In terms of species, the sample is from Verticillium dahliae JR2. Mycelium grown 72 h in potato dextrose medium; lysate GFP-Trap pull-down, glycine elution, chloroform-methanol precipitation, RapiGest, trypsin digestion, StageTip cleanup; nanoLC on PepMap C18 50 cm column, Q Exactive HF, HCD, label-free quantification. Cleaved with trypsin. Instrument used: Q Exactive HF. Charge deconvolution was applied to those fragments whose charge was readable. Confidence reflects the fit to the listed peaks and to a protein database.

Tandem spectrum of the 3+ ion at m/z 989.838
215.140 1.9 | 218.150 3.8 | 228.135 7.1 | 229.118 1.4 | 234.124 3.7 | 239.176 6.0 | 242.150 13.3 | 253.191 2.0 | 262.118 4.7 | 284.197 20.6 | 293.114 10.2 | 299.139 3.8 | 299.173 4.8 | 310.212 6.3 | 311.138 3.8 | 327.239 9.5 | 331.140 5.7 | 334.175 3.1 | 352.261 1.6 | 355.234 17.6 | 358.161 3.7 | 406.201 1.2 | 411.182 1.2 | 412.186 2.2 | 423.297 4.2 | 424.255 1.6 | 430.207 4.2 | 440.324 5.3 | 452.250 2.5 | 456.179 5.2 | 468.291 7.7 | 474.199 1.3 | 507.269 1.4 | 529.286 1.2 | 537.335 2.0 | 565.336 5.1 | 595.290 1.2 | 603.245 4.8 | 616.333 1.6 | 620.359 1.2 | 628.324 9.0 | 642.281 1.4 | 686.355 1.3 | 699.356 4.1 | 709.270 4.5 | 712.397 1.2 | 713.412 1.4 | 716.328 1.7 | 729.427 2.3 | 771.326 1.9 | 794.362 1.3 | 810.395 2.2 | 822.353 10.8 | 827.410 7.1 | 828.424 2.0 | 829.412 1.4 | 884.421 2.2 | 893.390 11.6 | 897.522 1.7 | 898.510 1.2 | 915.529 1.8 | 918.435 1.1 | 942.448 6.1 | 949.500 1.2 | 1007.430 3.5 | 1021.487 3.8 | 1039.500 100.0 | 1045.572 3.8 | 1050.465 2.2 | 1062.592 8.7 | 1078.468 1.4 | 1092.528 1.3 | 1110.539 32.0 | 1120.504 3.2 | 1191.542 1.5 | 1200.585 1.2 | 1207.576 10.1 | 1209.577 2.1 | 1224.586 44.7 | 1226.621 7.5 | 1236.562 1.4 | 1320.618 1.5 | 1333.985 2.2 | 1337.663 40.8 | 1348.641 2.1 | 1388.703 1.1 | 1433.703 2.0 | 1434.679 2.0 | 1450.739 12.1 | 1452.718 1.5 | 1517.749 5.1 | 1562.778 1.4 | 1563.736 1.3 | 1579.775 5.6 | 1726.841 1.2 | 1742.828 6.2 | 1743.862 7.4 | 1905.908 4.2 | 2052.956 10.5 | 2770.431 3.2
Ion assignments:
218.150	y2
468.291	y4
628.324	y5
699.356	y6
827.410	y7
942.448	y8
1039.500	y9
1110.539	y10
1224.586	y11
1337.663	y12
1450.739	y13
1579.775	y14
1742.828	y15
1905.908	y16
2052.956	y17
284.197	b3
355.234	b4
729.427	b7
915.529	b9
1062.592	b10
1388.703	b12
1517.749	b13
810.395	y7-NH3
1021.487	y9-H2O
1092.528	y10-H2O
1207.576	y11-NH3
1320.618	y12-NH3
1433.703	y13-NH3
1562.778	y14-NH3
565.336	b6-NH3
712.397	b7-NH3
897.522	b9-H2O
898.510	b9-NH3
1045.572	b10-NH3
327.239	a4
228.135	int. LN
234.124	int. NF-CO
242.150	int. GLA
262.118	int. NF
293.114	int. YE
299.173	int. ALN
311.138	int. FY
334.175	int. FSV
411.182	int. C(+57.02)HL
474.199	int. FYY
603.245	int. FYYE
709.270	int. PDQAC(+57.02)H
Putative IDs:
  LGLALNFSVFYYEILNAPDQAC(+57.02)HLAK (prob. 0.99)
Theoretical neutral mass: 2966.5001 Da
Bonds covered: 18 of 25
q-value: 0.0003
Source protein: 14-3-3 domain-containing protein (BJF96_g4740, A0A444S428)
Species: Verticillium dahliae